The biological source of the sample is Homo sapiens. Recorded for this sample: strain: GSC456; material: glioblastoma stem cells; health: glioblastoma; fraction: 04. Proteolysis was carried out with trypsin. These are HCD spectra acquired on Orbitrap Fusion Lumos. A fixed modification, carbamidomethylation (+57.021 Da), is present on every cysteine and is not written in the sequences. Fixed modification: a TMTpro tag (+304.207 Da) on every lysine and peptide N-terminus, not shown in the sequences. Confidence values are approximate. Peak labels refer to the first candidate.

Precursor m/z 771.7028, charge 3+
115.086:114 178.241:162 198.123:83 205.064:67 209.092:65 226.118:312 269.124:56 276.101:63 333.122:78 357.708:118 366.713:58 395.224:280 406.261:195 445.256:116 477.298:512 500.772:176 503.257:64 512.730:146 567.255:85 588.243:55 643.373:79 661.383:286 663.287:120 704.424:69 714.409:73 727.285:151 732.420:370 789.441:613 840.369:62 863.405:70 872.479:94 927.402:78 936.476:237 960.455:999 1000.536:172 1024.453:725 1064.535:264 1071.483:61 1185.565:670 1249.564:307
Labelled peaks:
ion	m/z
y5	567.255
y6 +C	727.285
y7 +L	840.369
y8 +S	927.402
y9 +P	1024.453
y9^2	512.730
y11 +PQ	1249.564
b1 +T	406.261
b2 +A	477.298
b4 +PS	661.383
b5 +A	732.420
b6 +G	789.441
b7 +M(ox)	936.476
b8 +Q	1064.535
y5-CH4SO	503.257
y6-CH4SO	663.287
y8-CH4SO	863.405
y9-CH4SO	960.455
y11-CH4SO	1185.565
b4-H2O	643.373
b5-H2O	714.409
b7-CH4SO	872.479
b8-CH4SO	1000.536
a5	704.424
int QP-CO	198.123
int GM(ox)	205.064
int QP	226.118
int M(ox)Q	276.101
int GM(ox)Q	333.122
int PSAGM(ox)Q	588.243
Candidate: TAPSAGM(ox)QPQPSLCSSAM(ox)R 0.99
Modifications: oxidation on M7 and oxidation on M18
Calculated monoisotopic mass: 2312.0884 Da
Error: -0.8 ppm
Matched intensity: 85%
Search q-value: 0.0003
Protein: Calcium/calmodulin-dependent protein kinase type II subunit gamma (CAMK2G, Q13555)
Residues: 408-426
Order not fixed by the main ion series: P3-S4, P9-Q10, S15-R19